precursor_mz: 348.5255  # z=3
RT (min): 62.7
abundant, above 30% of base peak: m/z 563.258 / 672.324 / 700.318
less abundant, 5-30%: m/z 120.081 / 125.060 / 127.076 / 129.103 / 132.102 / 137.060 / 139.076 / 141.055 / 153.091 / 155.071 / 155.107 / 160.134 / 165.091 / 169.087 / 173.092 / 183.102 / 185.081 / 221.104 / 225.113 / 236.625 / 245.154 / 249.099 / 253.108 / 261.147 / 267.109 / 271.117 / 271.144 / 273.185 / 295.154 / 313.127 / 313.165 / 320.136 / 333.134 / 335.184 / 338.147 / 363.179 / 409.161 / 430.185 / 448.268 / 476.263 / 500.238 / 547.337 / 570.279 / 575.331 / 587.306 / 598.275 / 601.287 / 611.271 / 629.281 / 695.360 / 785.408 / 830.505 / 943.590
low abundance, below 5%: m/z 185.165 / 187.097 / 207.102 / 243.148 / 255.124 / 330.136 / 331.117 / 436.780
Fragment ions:
y1	132.10
b3	338.15
b6	563.26
b7	700.32
b3-H2O	320.14
a2	173.09
a7	672.32
Top hit: AEHPAGHLVL 90%
Calculated monoisotopic mass: 1042.5560 Da
Intensity explained: 32%
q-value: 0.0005
Precursor neutral mass: 1042.555 Da
Residues whose order the peaks leave open: A1-H3, P4-G6, L8-V9

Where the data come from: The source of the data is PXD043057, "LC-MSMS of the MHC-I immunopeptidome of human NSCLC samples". Taxon: Homo sapiens. Experimental condition: material: lung tumor tissue; clinical group: non-small cell lung carcinoma; extract: MHC class I immunoprecipitation (W6/32), eluted peptides. Digestion protocol: none (no protease). Which instrument? orbitrap.